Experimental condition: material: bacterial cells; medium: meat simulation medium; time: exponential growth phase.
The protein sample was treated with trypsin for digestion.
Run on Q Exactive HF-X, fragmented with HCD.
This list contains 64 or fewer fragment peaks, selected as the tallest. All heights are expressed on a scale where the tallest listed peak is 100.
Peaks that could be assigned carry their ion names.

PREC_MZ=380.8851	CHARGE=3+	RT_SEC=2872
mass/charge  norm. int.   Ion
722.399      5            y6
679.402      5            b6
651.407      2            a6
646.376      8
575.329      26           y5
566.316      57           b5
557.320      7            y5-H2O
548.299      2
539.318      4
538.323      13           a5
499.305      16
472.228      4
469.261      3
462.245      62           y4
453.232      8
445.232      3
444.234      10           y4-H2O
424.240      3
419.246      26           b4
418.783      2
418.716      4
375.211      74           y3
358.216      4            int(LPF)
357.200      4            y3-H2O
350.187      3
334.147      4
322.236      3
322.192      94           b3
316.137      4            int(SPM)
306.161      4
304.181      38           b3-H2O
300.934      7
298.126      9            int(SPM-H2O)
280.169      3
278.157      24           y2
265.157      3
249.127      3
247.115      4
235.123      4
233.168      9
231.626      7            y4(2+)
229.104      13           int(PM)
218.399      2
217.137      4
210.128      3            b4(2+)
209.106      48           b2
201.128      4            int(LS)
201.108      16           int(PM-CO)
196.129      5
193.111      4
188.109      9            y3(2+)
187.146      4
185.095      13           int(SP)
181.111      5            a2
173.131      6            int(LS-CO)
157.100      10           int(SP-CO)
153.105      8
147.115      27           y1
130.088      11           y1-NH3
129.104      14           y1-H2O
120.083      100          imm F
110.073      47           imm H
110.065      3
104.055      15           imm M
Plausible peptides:
1. HALPFLSPMK, confident
Theoretical neutral mass: 1139.6161 Da
Mass error: +15.2 ppm
Share of listed intensity explained: 86%
Bond coverage: 8 of 9
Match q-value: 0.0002
From protein: L-lactate dehydrogenase (ldh, A0A2X0QQL6)
Taxon: Brochothrix thermosphacta
Precursor neutral mass: 1139.633 Da